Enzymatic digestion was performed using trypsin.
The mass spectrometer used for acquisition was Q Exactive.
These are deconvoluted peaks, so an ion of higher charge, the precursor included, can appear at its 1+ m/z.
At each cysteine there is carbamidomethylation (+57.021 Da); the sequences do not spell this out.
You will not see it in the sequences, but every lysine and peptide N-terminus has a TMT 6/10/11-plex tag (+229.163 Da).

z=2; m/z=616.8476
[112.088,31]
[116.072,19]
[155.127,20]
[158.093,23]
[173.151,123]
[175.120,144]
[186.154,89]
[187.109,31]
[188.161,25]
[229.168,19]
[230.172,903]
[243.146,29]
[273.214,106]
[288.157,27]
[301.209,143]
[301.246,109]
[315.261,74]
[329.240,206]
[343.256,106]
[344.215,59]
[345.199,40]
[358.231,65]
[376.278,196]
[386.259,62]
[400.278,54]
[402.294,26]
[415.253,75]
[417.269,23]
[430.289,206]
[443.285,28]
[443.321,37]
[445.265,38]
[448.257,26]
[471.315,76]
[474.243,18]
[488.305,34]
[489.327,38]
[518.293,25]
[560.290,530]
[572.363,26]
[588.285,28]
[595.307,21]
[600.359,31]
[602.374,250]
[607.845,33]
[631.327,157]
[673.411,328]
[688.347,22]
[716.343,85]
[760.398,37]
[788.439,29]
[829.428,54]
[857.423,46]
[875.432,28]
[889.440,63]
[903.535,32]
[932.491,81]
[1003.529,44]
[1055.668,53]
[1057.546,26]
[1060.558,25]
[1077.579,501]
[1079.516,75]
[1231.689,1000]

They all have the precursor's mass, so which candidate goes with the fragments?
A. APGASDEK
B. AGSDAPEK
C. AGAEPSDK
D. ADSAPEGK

Best fit: B

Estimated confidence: secure
Annotated peaks: 230.172 = cleaved tag, 273.214 = a1, 301.209 = b1, 358.231 = b2, 376.278 = y1, 417.269 = a3, 445.265 = b3, 560.290 = b4, 602.374 = y3, 607.845 = prec-H2O++, 631.327 = b5, 673.411 = y4, 788.439 = y5, 829.428 = a7, 857.423 = b7, 932.491 = y7